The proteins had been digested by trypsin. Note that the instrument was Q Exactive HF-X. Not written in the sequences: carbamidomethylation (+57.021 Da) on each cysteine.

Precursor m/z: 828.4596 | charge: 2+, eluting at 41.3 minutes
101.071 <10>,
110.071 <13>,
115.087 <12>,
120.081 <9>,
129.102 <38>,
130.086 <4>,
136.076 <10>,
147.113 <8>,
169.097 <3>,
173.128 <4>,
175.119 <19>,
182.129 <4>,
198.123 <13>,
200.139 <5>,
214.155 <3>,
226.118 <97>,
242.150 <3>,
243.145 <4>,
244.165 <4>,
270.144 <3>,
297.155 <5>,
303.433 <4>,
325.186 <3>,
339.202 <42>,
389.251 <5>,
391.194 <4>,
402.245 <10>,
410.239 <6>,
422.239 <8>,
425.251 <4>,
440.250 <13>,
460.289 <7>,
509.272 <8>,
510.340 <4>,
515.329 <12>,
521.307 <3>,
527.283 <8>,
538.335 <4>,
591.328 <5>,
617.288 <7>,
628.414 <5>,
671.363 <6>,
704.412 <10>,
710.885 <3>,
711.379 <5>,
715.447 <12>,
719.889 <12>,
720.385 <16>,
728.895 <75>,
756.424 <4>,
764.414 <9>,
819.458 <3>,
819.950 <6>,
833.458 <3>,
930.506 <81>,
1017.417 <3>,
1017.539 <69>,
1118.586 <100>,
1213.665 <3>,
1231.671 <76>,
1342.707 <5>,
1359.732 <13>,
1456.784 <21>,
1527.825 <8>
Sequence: KAPQLTSPELMALTR
Match confidence: 99%
Elemental formula: C72H126N20O22S; Cleavages seen: 13 of 14; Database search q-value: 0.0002; Observed mass: 1654.905 Da
Explained peaks: [(101.071, "immonium Q"), (169.097, "int(AP)"), (175.119, "y1+"), (182.129, "b2-H2O+"), (198.123, "int(PQ-CO)"), (200.139, "b2+"), (214.155, "int(QL-CO)"), (226.118, "int(PQ)"), (242.150, "int(QL)"), (297.155, "int(APQ)"), (339.202, "int(PQL)"), (389.251, "y3+"), (410.239, "int(APQL)"), (425.251, "b4+"), (440.250, "int(PQLT)"), (460.289, "y4+"), (509.272, "y9++"), (510.340, "a5+"), (521.307, "b5-NH3+"), (527.283, "int(PQLTS)"), (538.335, "b5+"), (591.328, "y5+"), (671.363, "y12-H2O++"), (704.412, "y6+"), (719.889, "y13-H2O++"), (720.385, "y13-NH3++"), (728.895, "y13++"), (764.414, "y14++"), (819.458, "precursor-H2O++"), (819.950, "precursor-NH3++"), (833.458, "y7+"), (930.506, "y8+"), (1017.539, "y9+"), (1118.586, "y10+"), (1213.665, "y11-H2O+"), (1231.671, "y11+"), (1342.707, "y12-NH3+"), (1359.732, "y12+"), (1456.784, "y13+"), (1527.825, "y14+")]